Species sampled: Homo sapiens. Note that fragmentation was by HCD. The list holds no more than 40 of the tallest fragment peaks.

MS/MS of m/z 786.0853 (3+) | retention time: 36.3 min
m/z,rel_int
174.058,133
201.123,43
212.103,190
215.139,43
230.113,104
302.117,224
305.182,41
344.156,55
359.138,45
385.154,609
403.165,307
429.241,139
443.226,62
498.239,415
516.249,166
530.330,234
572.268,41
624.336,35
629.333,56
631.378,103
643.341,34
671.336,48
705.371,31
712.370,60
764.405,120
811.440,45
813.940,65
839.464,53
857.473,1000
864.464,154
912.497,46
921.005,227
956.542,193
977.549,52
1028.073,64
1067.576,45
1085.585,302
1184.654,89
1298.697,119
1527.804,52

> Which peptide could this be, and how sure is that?
(ac)-MQTLLTVTQNVEVPETPKASK, probability 0.99

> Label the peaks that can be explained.
857.473	y8+
385.154	b3-H2O+
498.239	b4-H2O+
403.165	b3+
1085.585	y10+
530.330	y5+
921.005	y17++
302.117	b2+
956.542	y9+
212.103	internal QT-H2O
516.249	b4+
864.464	y16++
429.241	y8++
174.058	b1+
764.405	y14++
1298.697	y12+
230.113	internal QT
631.378	y6+
1184.654	y11+
813.940	y15++
1028.073	y19++
443.226	internal VTQN
712.370	b6-H2O+
629.333	b5+
344.156	internal TQN
839.464	y8-H2O+
977.549	y18++
1527.804	y14+
811.440	b7-H2O+
1067.576	y10-H2O+
201.123	internal TV
215.139	internal TL
305.182	y3+
624.336	internal PETPKA
705.371	y13-NH3++